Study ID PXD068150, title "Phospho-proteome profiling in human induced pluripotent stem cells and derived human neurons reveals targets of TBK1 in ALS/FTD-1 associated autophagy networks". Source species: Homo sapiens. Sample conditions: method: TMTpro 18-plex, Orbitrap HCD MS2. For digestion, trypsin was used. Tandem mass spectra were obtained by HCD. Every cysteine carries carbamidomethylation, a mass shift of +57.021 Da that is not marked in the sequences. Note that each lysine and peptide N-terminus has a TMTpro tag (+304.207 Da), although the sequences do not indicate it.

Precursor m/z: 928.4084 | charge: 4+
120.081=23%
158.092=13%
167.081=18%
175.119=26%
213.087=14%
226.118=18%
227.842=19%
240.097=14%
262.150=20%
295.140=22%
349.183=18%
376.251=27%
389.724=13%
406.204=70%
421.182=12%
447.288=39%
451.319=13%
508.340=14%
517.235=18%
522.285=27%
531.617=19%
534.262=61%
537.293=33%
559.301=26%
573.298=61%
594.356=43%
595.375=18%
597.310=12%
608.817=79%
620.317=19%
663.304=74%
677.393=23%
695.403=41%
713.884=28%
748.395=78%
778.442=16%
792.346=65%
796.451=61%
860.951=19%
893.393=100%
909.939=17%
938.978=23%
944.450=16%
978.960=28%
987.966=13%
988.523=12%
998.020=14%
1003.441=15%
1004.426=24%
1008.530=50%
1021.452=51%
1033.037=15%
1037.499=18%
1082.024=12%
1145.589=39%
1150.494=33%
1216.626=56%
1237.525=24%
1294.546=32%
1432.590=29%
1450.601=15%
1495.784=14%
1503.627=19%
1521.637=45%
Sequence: AAFTTPDHAPLS[+79.9663]PQSSVASS[+79.9663]GSEQTEEQGSSR (confidence 50%) or AAFTTPDHAPLS[+79.9663]PQSSVAS[+79.9663]SGSEQTEEQGSSR (confidence 40%) or AAFTTPDHAPLS[+79.9663]PQS[+79.9663]SVASSGSEQTEEQGSSR (confidence 5%)
The doubt is over which residue is modified.
Protein's organism: Homo sapiens
Interpreted peaks for the first candidate: 120.081: imm. F, 158.092: y1-NH3, 175.119: y1, 213.087: internal PD, 226.118: internal PQ, 262.150: y2, 349.183: y3, 376.251: b1, 406.204: y4, 421.182: internal PDHA, 447.288: b2, 517.235: y5-NH3, 534.262: y5, 573.298: b8 2+, 594.356: b3, 608.817: b9 2+, 663.304: y6, 677.393: b4-H2O, 695.403: b4, 713.884: b11 2+, 748.395: b12-H3PO4 2+, 778.442: b5-H2O, 792.346: y7, 796.451: b5, 860.951: b14-H3PO4 2+, 893.393: y8, 909.939: b14 2+, 944.450: b15-H2O 2+, 987.966: b16-H2O 2+, 1003.441: y9-H2O, 1004.426: y9-NH3, 1008.530: b7, 1021.452: y9, 1033.037: b18-H3PO4 2+, 1037.499: b17-H2O 2+, 1082.024: b18 2+, 1145.589: b8, 1150.494: y10, 1216.626: b9, 1237.525: y11, 1294.546: y12, 1450.601: y14-H3PO4, 1495.784: b12-H3PO4, 1521.637: y15-H3PO4